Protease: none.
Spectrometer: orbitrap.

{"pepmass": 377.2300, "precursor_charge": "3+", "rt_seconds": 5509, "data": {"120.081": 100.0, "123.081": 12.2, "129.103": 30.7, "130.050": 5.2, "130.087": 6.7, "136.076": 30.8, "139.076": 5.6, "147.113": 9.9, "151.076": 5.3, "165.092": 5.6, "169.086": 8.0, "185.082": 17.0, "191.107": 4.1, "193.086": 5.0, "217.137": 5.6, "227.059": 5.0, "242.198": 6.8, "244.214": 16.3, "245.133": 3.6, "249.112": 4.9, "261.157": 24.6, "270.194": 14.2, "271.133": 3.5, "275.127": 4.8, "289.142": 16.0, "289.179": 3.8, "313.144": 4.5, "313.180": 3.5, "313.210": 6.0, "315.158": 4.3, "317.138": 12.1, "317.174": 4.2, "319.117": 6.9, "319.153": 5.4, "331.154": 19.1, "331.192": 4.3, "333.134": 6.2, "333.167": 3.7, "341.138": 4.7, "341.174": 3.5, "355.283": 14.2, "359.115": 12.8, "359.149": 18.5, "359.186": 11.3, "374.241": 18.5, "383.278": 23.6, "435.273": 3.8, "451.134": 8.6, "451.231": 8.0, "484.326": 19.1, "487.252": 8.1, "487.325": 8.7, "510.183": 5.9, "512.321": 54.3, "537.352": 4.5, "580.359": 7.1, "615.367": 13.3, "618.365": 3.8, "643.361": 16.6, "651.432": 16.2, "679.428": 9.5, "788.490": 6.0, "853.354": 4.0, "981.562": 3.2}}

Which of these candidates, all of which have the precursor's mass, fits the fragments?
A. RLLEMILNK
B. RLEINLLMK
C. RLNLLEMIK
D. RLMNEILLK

Best fit: A
Matched b and y fragment ions: 10 for A, 4 for B, 2 for C and 2 for D.

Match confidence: 0.99
Peak labels: y1-H2O at 129.103, y1-NH3 at 130.087, y1 at 147.113, a2 at 242.198, y2 at 261.157, b2 at 270.194, b5-H2O(2+) at 313.180, a3 at 355.283, y3 at 374.241, b3 at 383.278, b7(2+) at 435.273, a4 at 484.326, y4 at 487.325, b4 at 512.321, a5 at 615.367, y5 at 618.365, b5 at 643.361